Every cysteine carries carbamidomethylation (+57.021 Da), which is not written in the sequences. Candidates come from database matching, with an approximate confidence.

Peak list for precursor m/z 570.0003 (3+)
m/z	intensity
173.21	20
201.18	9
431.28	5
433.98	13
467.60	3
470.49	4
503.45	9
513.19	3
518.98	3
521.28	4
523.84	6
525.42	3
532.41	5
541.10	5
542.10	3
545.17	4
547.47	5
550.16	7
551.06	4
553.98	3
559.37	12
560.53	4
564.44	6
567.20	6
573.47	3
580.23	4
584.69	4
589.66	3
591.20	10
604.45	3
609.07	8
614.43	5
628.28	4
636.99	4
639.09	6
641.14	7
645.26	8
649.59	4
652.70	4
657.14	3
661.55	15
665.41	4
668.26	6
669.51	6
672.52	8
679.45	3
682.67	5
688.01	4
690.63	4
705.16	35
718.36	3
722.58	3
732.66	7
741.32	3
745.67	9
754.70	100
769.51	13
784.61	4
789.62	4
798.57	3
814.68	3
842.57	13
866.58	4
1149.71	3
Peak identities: a2 173.21, b2 201.18, y4 431.28, y8^2 433.98, y14^3 503.45, b10^2 518.98, y5 559.37, y5 M+1 560.53, y12^2 661.55, y6 672.52, y13^2 705.16, y14-H2O^2 745.67, y14^2 754.70, y7 769.51, b8 842.57, y8 866.58, b11 1149.71
Sequence: SIVSPRTTPPLQAKGR
Posterior probability: 0.99
Modified residues: none | Elemental formula: C74H130N24O22 | Theoretical neutral mass: 1706.9792 Da | Precursor mass error: -0.0 ppm | Organism: Pogona vitticeps | Precursor neutral mass: 1706.979 Da | Residues whose order the peaks leave open: S1-I2, P5-T8, A13-R16

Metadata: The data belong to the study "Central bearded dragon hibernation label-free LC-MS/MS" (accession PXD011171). Species sampled: Pogona vitticeps. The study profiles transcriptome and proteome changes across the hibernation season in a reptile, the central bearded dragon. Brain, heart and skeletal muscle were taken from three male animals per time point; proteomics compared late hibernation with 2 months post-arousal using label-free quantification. Enzyme: trypsin. The mass spectrometer was Orbitrap Fusion Lumos. Fragments were measured at unit resolution, so match them within 0.5 m/z.